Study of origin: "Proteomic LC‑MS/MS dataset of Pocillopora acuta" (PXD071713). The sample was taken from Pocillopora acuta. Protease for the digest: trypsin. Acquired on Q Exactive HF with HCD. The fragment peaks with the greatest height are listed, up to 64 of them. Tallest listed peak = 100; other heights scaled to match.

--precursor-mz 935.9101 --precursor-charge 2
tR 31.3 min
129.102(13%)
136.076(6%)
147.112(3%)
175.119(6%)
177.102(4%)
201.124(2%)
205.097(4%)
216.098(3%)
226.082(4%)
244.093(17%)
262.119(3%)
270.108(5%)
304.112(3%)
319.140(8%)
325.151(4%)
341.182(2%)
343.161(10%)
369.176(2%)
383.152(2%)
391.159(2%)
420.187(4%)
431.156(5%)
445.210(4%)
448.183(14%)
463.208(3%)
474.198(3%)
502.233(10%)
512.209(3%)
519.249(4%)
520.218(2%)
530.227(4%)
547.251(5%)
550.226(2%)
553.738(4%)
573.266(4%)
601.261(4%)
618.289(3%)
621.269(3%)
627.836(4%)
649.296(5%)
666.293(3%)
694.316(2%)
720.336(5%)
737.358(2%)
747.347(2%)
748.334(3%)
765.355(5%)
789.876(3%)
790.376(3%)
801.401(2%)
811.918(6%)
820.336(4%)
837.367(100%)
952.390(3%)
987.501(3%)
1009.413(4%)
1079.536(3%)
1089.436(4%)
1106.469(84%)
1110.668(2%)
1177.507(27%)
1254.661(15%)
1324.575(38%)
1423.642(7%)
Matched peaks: y1 at 175.119, y3 at 463.208, y6 at 837.367, y7 at 952.390, y8 at 1009.413, y9 at 1106.469, y9^2+ at 553.738, y10 at 1177.507, y11 at 1324.575, y12 at 1423.642, b2 at 205.097, b3 at 319.140, b4 at 448.183, b5 at 547.251, b6 at 694.316, b7 at 765.355, y6-NH3 at 820.336, y9-NH3 at 1089.436, b4-NH3 at 431.156, b5-NH3 at 530.227, b7-H2O at 747.347, b7-NH3 at 748.334, a2 at 177.102, a4 at 420.187, a7 at 737.358, NE-CO internal at 216.098, NE-H2O internal at 226.082, NE internal at 244.093, FN internal at 262.119, PGD internal at 270.108, NEV-H2O internal at 325.151, NEV internal at 343.161, FNE internal at 391.159, immonium Y at 136.076
Interpretation: GFNEVFAPGDPNYC[Carbamidomethyl]QR [99%]
Molecular formula: C82H115N23O26S | Error: -2.6 ppm | Share of listed intensity explained: 77% | Protein match: Sushi, von Willebrand factor type A, EGF and pentraxin domain-containing protein 1 (pdam_00014858, A0A3M6THX7) | Observed mass: 1869.806 Da | Order not shown by the fragments: G1-F2, P11-Y13, C14-Q15